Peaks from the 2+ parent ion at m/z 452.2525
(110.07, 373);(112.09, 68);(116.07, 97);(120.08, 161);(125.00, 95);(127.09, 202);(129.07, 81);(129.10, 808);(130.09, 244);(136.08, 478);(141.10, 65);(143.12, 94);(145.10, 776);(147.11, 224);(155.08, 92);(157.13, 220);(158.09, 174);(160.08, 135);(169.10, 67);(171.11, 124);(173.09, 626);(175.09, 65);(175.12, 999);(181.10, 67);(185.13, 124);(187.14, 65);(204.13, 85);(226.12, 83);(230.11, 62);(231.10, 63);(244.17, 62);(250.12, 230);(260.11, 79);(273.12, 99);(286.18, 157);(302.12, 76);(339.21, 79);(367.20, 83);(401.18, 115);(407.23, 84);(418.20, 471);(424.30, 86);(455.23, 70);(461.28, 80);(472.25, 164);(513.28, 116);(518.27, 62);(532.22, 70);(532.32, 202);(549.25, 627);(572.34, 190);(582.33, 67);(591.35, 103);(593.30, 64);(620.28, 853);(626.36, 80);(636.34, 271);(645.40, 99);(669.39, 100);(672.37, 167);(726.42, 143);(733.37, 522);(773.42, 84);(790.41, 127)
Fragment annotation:
m/z 147.11: y1 +K
m/z 407.23: y3 +M[Oxidation]L
m/z 636.34: y5 +TQ
m/z 367.20: y6(2+) +P
m/z 790.41: y7 +G
m/z 171.11: b2 +LG
m/z 129.10: y1-H2O
m/z 130.09: y1-NH3
m/z 518.27: y4-NH3
m/z 572.34: y5-CH4SO
m/z 669.39: y6-CH4SO
m/z 726.42: y7-CH4SO
m/z 143.12: a2
Match: LGPTQM[Oxidation]LK
How sure: 90%
Alternatives: n/a
Modifications: oxidation on M6; Molecular formula: C39H70N10O12S; Source protein: BPI fold-containing family B member 1 (Bpifb1, Q61114); Location: 331-338; Taxon: Mus musculus; Neutral mass: 902.490 Da; Stretches of unproven order: T4-Q5, M6-L7
Probable co-eluting peptide: TALAMGADR/2 at m/z 453.23, with b2 173.09, y1 175.12, b3 286.18, y4 418.20, y5 549.25, y6 620.28, y7 733.37

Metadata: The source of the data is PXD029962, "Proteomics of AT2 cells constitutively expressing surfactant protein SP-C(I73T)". Taxon: Mus musculus. Conditions of this sample: strain: C57BL/6J; material: isolated lung alveolar type 2 cells; genotype: Sftpc I73T knock-in (I73T/CreERT). The enzyme used for digestion was trypsin. Acquisition details: instrument Q Exactive HF, fragmentation HCD.